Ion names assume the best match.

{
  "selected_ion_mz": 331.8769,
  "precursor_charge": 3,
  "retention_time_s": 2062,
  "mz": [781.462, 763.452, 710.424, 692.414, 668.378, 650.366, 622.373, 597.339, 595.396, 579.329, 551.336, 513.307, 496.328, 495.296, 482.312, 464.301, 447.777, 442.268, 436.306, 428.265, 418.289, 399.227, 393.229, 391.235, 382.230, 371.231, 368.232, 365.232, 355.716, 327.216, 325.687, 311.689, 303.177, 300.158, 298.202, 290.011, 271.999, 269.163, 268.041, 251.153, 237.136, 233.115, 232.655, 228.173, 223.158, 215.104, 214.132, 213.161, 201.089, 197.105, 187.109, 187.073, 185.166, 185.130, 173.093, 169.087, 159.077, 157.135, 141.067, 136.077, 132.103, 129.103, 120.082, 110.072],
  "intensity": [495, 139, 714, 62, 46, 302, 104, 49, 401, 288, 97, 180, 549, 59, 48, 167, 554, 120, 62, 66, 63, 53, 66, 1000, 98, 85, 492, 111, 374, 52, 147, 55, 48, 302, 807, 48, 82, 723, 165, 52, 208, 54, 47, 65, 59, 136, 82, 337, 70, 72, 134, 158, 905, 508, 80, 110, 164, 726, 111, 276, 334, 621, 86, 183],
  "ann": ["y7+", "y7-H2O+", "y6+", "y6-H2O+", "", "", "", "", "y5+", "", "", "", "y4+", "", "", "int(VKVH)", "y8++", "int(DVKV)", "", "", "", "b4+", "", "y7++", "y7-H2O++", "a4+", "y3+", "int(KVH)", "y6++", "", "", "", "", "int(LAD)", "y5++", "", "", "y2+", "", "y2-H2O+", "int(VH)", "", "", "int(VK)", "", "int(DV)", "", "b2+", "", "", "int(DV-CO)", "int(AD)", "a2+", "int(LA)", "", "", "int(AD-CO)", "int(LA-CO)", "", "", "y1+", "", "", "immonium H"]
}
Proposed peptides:
* VLADVKVHI	very high
Elemental formula: C46H80N12O12 | Monoisotopic mass: 992.6019 Da | Mass error: +7.0 ppm | Intensity explained: 75% | Backbone bonds with an ion: 8 of 8 | Protein: RNA-binding protein PNO1 (PNO1, Q9NRX1) | Location: 203-211 | Organism: Homo sapiens | Neutral mass: 992.609 Da

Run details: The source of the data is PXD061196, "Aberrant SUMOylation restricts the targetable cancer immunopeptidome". Species of origin: Homo sapiens. Recorded for this sample: strain: Karpas-1106P; material: cells (cell line); health: primary mediastinal large B-cell lymphoma; extract: HLA class-I bound peptides (W6/32 immunopurification). The peptides under study were measured in the absence of a protease digestion step. Setup: Q Exactive, HCD.